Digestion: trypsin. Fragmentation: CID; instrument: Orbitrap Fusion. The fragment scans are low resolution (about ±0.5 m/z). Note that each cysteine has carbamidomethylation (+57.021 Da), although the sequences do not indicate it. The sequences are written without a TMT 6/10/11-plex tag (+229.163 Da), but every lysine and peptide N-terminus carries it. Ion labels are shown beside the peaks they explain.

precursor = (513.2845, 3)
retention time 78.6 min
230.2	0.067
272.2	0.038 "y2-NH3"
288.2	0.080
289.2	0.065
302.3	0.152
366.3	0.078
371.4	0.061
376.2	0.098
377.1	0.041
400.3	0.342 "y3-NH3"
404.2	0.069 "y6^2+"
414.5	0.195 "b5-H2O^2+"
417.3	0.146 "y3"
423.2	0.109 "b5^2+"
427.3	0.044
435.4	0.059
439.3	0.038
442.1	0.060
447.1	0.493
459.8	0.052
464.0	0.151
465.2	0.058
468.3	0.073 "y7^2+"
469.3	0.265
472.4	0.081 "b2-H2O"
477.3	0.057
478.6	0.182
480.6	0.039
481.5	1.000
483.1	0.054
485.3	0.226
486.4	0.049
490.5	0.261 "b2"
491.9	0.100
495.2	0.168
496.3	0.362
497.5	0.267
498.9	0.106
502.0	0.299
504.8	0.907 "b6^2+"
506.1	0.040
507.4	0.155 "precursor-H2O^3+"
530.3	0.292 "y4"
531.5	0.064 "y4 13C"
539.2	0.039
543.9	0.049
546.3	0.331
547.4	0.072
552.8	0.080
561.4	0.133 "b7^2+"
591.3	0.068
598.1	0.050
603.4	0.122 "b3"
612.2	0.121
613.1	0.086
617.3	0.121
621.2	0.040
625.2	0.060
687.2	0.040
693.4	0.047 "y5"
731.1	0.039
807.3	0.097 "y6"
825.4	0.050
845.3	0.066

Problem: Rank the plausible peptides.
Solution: M[+15.9949]LLQNYLQNR - 0.99

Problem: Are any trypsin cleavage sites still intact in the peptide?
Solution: None were missed.